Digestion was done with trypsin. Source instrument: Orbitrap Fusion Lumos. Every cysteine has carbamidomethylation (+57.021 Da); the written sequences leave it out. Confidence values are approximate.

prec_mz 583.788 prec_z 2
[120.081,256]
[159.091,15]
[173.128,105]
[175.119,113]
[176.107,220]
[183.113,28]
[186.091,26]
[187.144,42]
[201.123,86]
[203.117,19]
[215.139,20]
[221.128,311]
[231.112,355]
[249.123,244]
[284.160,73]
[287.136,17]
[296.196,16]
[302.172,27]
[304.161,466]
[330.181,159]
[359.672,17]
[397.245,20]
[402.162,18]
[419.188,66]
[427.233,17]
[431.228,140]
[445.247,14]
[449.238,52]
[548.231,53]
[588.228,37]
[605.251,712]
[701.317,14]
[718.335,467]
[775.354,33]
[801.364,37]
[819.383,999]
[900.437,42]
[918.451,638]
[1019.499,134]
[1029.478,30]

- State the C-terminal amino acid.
  R, that is, arginine.

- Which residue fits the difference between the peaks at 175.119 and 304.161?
  The match is glutamate (E): gap 129.042, residue mass 129.043.

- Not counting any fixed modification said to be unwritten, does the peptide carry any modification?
  Modifications to report: none.

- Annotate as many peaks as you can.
  175.119 (y1) | 304.161 (y2) | 419.188 (y3) | 548.231 (y4) | 605.251 (y5) | 718.335 (y6) | 359.672 (y6^2) | 819.383 (y7) | 918.451 (y8) | 1019.499 (y9) | 249.123 (b2) | 449.238 (b4) | 287.136 (y2-17) | 402.162 (y3-17) | 588.228 (y5-17) | 900.437 (y8-18) | 231.112 (b2-18) | 330.181 (b3-18) | 431.228 (b4-18) | 221.128 (a2) | 173.128 (internal TV-28) | 183.113 (internal TV-18) | 187.144 (internal TI-28) | 201.123 (internal TV) | 215.139 (internal TI) | 284.160 (internal TVT-18) | 302.172 (internal TVT) | 120.081 (immonium F)

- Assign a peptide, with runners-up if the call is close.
  FTVTIGEDER (firm)

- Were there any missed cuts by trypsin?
  Missed cleavages: none.

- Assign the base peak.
  The peak at m/z 819.383 is assigned to y7, which represents the last 7 residues (TIGEDER), charge 1+.

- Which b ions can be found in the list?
  b2 and b4.